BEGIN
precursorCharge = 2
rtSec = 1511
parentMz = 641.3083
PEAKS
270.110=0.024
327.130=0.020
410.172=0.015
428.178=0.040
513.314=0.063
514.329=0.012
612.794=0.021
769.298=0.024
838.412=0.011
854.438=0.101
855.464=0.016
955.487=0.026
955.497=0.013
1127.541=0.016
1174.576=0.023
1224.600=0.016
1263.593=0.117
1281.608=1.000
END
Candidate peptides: {"GPGDTPEDPLQR": "90%"}
Formula: C53H84N16O21; Calculated monoisotopic mass: 1280.5997 Da; Error: +1.8 ppm; Share of listed intensity explained: 88%; Backbone bonds with an ion: 5 of 11; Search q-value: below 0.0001; Observed mass: 1280.602 Da; Residues the ladder does not order: G3-D4, P6-D8, P9-R12
Annotated peaks:
- int(PGD), 270.110
- b(4), 327.130
- b(5)-H2O, 410.172
- b(5), 428.178
- y(4), 513.314
- y(11)++, 612.794
- b(8), 769.298
- y(7), 854.438
- y(8), 955.487
- y(10), 1127.541
- y(11), 1224.600
- p, 1281.608

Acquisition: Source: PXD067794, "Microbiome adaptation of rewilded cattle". The sample analysed here came from Bos taurus. Microbial cells washed off faeces with tert-butanol/Tween buffer, bead-beaten in SDS lysis buffer, cleaned by SDS-PAGE, in-gel trypsin digestion; nano-LC-MS/MS on a timsTOF Pro. Conditions of this sample: material: feces; setting: rewilded free-ranging herd, forest and coastal foraging; extract: microbial cell protein, in-gel tryptic digest. Digestion enzyme: trypsin. The experiment used timsTOF Pro as its mass spectrometer.